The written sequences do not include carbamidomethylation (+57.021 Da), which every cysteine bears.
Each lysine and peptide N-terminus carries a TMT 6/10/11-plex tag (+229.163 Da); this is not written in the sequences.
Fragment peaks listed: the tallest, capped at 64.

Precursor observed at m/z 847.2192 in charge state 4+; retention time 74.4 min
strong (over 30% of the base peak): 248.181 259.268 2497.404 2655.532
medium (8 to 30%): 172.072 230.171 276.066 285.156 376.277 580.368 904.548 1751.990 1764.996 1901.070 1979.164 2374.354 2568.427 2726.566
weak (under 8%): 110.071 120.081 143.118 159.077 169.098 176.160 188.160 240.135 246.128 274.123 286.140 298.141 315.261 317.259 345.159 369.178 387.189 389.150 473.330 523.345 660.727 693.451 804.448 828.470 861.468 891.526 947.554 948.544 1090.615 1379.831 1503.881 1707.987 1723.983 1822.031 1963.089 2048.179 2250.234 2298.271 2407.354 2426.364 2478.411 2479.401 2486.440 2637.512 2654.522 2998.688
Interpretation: TGIDCLAPALGSVHGPYKGEPNLGFK (high)
Chemical formula: C145[13C]12H248N35[15N]3O42S | Mass error: +0.1 ppm | Matched intensity: 30% | Bond coverage: 10 of 25 | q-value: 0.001 | Taxon: Bacillus subtilis | Order not shown by the fragments: T1-L6, P8-H14, P16-K18, G19-E20, P21-N22
Marked peaks:
110.07 → imm(H)
120.08 → imm(F)
230.17 → intact tag
240.14 → int APA
285.16 → int NLG
286.14 → int GID
345.16 → int CLA
376.28 → y_1
389.15 → int IDC
473.33 → a_3
523.35 → y_2
580.37 → y_3
693.45 → y_4
804.45 → int PYKGE
904.55 → y_6
1090.62 → y_8
1707.99 → y_11
1765.00 → y_12
2426.36 → y_19
2479.40 → y_20-H2O
2497.40 → y_20

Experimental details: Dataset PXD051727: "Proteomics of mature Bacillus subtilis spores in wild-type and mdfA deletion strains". The sample material stems from Bacillus subtilis PY79. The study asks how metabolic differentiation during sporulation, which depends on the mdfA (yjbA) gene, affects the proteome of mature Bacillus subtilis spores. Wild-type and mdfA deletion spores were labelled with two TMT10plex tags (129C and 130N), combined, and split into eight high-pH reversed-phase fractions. Sample details: strain: PY79; material: mature spores; extract: high pH reversed-phase peptide fraction; fraction: 7. Proteins were proteolysed with trypsin. Note that the instrument was Orbitrap Fusion.